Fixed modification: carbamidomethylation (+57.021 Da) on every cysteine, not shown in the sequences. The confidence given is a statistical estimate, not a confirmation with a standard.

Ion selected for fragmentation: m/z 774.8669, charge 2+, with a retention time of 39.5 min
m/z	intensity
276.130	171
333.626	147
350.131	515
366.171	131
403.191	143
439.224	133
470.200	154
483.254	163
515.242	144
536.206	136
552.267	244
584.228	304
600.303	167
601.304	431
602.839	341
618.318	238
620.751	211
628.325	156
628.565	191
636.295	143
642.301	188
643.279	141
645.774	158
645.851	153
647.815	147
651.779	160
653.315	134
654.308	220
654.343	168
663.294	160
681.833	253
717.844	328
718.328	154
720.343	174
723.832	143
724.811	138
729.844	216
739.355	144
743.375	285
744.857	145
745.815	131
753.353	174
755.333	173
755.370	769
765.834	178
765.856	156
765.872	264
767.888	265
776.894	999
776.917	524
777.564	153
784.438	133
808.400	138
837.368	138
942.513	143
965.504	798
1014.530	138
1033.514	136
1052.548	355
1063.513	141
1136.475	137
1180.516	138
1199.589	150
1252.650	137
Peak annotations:
618.318  y5
755.370  y6
965.504  y8
483.254  y8 2+
1052.548  y9
1199.589  y10
600.303  y10 2+
681.833  y11 2+
350.131  b3
584.228  b5
765.872  precursor-H2O 2+
Candidates:
1. DAYFSPIHSQLDR	0.99
PTMs: none
Precursor error: -11.4 ppm
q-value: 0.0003
Neutral mass: 1547.719 Da
Peptide ends: one end was not made by the enzyme

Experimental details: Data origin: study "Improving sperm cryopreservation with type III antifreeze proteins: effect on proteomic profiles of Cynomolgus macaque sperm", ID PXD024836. Experimental condition: organism: Macaca fascicularis; material: sperm. Enzyme: trypsin. MS/MS acquired on timsTOF Pro.